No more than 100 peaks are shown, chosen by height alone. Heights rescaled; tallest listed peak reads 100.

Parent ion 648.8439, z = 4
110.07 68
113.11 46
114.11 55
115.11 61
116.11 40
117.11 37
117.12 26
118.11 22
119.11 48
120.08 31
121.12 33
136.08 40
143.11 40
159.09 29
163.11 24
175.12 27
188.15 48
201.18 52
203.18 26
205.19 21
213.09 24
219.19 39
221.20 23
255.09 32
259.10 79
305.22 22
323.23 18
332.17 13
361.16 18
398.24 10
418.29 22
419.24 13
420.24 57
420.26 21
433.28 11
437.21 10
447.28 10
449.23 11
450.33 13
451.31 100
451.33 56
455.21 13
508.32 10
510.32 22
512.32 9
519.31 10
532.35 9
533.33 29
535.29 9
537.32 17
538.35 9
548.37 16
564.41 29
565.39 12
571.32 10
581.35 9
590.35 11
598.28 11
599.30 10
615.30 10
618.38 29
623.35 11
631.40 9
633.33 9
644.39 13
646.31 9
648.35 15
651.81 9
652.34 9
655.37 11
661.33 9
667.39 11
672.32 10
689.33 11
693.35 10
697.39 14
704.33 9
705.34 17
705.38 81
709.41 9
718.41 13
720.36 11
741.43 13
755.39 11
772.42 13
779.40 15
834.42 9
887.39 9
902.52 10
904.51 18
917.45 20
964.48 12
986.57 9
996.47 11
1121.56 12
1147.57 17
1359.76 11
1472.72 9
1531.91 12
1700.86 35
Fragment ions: y1 (451.31), y2 (564.41), b1 (420.24), b2 (533.33), b3 (590.35), b4 (705.38), b6 (917.45), b9++ (651.81), b11 (1472.72), b13 (1700.86), b15++ (964.48), b8-H2O (1147.57), imm H (110.07), intact tag (305.22), tag reporter (113.11), tag reporter (114.11), tag reporter (115.11), tag reporter (116.11), tag reporter (117.11), tag reporter (117.12), tag reporter (118.11), tag reporter (119.11), tag reporter (121.12)
Possible peptides:
* [iTRAQ8plex]-DIGDPDFTHIGIDINTLK[iTRAQ8plex] (99%)
Modified residues: an iTRAQ 8-plex tag on the N-terminus and an iTRAQ 8-plex tag on K18
Calculated mass: 2591.4056 Da
Mass error: -22.8 ppm
Share of listed intensity explained: 39%
Neutral mass: 2591.346 Da
Stretches of unproven order: P5-D6, F7-H9, I10-G11, I12-D13, I14-N15

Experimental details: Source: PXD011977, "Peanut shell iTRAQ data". This sample is of Arachis hypogaea origin. Experimental condition: run type: fraction series; material: shell; extract: high-pH reversed-phase peptide fraction; itraq channels: mixed treatment conditions. The peptides result from digestion with trypsin. Run on TripleTOF 5600.